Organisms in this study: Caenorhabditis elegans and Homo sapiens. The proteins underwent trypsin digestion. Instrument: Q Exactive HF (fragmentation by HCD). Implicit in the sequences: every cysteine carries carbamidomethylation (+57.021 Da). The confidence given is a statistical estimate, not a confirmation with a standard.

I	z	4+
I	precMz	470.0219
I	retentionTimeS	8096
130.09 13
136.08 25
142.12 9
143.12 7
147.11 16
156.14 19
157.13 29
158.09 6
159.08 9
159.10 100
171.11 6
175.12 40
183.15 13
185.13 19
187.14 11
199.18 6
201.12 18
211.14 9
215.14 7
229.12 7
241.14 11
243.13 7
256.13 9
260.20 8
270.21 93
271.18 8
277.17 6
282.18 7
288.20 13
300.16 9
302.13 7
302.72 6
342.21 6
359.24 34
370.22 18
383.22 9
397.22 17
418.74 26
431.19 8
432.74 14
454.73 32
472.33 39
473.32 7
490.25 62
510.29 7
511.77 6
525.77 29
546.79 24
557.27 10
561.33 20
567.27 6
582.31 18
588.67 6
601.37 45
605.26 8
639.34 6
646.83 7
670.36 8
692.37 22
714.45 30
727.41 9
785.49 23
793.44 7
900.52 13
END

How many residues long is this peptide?
17 residues in total.

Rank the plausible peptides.
LADLLRGTHDALEIAIR, 0.99

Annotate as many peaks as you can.
157.13 = a2, 158.09 = y1-NH3, 175.12 = y1, 185.13 = b2, 271.18 = y2-NH3, 288.20 = y2, 300.16 = b3, 342.21 = y3-NH3, 359.24 = y3, 370.22 = b7++, 472.33 = y4, 510.29 = y9-H2O++, 546.79 = b10++, 582.31 = b11++, 588.67 = y16+++, 601.37 = y5, 714.45 = y6, 785.49 = y7, 900.52 = y8

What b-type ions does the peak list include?
b2, b3, b7, b10 and b11.

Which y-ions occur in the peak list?
y1, y2, y3, y4, y5, y6, y7, y8 and y16.

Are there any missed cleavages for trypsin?
missed=1; after R6.